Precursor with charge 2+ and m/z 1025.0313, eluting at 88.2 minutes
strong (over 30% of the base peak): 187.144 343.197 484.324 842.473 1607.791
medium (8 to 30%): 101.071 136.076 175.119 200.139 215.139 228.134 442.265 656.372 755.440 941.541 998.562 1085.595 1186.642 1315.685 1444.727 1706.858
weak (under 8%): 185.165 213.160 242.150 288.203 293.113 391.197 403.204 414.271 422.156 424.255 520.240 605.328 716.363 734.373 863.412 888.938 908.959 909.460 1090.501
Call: TIQVYEETSGVSVGDPVLR
Confidence in the match: confident, 99%
Cleavages seen: 15 of 18
Protein: V-type proton ATPase catalytic subunit A (ATP6V1A, P38606)
Location: 63-81
Organism: Homo sapiens
Observed mass: 2048.048 Da
Matched peaks:
m/z 175.119: y1+
m/z 288.203: y2+
m/z 484.324: y4+
m/z 656.372: y6+
m/z 755.440: y7+
m/z 842.473: y8+
m/z 941.541: y9+
m/z 998.562: y10+
m/z 1085.595: y11+
m/z 1186.642: y12+
m/z 1315.685: y13+
m/z 1444.727: y14+
m/z 1607.791: y15+
m/z 1706.858: y16+
m/z 215.139: b2+
m/z 343.197: b3+
m/z 442.265: b4+
m/z 605.328: b5+
m/z 734.373: b6+
m/z 863.412: b7+
m/z 908.959: y17-H2O++
m/z 424.255: b4-H2O+
m/z 716.363: b6-H2O+
m/z 1090.501: b10-H2O+
m/z 187.144: a2+
m/z 414.271: a4+
m/z 185.165: int(VL-CO)
m/z 200.139: int(QV-CO)
m/z 213.160: int(VL)
m/z 228.134: int(QV)
m/z 242.150: int(IQ)
m/z 293.113: int(YE)
m/z 391.197: int(QVY)
m/z 422.156: int(YEE)
m/z 520.240: int(QVYE)
m/z 101.071: Q immonium
m/z 136.076: Y immonium
m/z 909.460: y17-H2O++ 13C

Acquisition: Taxonomy: Homo sapiens. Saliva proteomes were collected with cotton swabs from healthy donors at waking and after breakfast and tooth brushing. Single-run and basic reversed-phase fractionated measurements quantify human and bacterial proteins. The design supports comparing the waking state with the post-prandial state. Sample conditions: material: saliva; clinical group: healthy; fraction: 5. The method of fragmentation was HCD.